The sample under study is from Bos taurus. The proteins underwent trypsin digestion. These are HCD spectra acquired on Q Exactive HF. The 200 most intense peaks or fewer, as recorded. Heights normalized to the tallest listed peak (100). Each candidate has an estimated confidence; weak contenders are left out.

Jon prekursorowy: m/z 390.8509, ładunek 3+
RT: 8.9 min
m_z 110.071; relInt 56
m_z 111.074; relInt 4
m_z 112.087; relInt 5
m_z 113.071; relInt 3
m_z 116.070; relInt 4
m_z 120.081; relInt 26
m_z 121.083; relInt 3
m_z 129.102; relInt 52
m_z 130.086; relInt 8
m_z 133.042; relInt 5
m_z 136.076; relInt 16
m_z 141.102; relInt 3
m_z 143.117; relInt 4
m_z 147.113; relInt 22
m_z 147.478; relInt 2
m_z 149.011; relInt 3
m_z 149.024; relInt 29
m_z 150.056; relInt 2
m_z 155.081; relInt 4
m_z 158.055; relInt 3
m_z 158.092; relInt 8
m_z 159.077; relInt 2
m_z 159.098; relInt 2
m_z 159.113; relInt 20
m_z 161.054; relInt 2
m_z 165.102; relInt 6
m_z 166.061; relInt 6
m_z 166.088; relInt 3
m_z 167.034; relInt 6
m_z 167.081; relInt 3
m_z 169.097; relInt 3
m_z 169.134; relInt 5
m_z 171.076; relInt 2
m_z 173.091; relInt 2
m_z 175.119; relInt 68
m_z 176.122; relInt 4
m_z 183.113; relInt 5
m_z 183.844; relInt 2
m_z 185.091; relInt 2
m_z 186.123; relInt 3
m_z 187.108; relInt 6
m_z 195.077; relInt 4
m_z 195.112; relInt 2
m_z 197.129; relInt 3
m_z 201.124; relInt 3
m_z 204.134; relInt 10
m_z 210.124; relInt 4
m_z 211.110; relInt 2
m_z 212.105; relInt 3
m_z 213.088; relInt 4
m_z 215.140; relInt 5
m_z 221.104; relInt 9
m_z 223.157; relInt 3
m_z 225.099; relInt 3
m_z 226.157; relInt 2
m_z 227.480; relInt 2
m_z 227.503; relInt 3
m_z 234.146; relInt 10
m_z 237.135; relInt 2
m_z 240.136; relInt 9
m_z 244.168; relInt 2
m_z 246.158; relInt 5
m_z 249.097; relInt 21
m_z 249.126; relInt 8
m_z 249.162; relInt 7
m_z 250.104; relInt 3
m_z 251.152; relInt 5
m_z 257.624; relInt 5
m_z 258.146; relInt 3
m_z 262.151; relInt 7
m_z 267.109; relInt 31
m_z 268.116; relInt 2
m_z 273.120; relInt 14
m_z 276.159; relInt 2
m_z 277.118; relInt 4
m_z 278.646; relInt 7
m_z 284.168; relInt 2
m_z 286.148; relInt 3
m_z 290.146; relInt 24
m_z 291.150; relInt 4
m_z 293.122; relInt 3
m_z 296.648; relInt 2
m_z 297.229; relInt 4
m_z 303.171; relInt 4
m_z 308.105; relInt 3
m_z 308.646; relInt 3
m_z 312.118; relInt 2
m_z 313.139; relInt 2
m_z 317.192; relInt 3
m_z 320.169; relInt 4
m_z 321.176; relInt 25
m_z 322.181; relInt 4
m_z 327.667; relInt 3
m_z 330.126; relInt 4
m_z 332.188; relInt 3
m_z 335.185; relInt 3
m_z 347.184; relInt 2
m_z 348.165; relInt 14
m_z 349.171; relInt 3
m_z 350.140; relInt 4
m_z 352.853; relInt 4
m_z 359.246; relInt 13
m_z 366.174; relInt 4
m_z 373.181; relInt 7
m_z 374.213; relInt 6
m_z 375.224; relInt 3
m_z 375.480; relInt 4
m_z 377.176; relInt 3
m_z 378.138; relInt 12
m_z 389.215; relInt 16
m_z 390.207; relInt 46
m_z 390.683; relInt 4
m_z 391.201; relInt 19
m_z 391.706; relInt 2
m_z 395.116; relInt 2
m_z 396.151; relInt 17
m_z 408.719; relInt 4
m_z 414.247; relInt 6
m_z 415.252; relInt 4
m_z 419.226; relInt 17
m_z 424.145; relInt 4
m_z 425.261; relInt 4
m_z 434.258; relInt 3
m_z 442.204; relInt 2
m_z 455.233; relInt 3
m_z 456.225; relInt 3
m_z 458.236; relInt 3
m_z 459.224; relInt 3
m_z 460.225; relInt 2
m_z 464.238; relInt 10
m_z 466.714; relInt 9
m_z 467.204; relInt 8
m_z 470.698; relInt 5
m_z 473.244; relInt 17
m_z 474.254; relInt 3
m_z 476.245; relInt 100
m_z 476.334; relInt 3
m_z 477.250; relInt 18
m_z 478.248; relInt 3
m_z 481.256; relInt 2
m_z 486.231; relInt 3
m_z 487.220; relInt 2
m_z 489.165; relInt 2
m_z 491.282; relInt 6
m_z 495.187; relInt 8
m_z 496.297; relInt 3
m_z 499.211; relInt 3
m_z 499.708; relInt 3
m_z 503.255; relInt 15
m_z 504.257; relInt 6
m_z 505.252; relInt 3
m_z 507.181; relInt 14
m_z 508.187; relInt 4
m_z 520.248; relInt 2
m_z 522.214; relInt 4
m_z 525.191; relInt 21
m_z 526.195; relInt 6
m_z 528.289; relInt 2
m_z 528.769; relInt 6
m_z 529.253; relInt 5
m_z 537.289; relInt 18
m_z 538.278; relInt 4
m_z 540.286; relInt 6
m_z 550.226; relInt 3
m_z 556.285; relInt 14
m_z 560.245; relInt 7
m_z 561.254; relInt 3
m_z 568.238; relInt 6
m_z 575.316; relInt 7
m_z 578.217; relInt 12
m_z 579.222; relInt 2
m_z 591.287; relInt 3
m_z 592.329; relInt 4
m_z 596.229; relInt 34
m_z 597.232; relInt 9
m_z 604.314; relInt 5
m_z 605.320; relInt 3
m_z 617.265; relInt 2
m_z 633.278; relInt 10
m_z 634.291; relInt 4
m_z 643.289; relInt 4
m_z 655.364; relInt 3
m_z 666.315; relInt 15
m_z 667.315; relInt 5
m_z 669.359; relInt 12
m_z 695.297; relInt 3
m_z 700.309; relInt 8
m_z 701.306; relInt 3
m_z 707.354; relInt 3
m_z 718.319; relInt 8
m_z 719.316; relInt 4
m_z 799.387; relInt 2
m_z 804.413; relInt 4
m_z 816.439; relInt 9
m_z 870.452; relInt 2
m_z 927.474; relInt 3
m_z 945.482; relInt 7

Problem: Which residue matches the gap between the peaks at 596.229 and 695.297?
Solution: The spacing of 99.068 matches valine (V), whose residue mass is 99.068.

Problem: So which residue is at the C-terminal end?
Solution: Arginine (R).

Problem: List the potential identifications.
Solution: EHEEAVSVDR (very high)

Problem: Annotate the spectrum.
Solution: 175.12 [y1]; 290.15 [y2]; 389.22 [y3]; 195.11 [y3(2+)]; 476.25 [y4]; 575.32 [y5]; 267.11 [b2]; 396.15 [b3]; 525.19 [b4]; 596.23 [b5]; 695.30 [b6]; 158.09 [y1-NH3]; 273.12 [y2-NH3]; 458.24 [y4-H2O]; 459.22 [y4-NH3]; 249.10 [b2-H2O]; 378.14 [b3-H2O]; 507.18 [b4-H2O]; 578.22 [b5-H2O]; 568.24 [a5]; 240.14 [internal AVS-H2O]; 258.15 [internal AVS]; 110.07 [imm(H)]; 112.09 [imm(R-NH3)]; 111.07 [imm(H) iso1]; 176.12 [y1 iso1]; 291.15 [y2 iso1]; 477.25 [y4 iso1]; 478.25 [y4 iso2]; 508.19 [b4-H2O iso1]; 526.20 [b4 iso1]; 579.22 [b5-H2O iso1]; 597.23 [b5 iso1]
Probable co-eluting peptide: QVHPDTGISSK [z=3] - 147.11 [y1]; 234.15 [y2]; 321.18 [y3]; 434.26 [y4]; 491.28 [y5]; 592.33 [y6]; 707.35 [y7]; 804.41 [y8]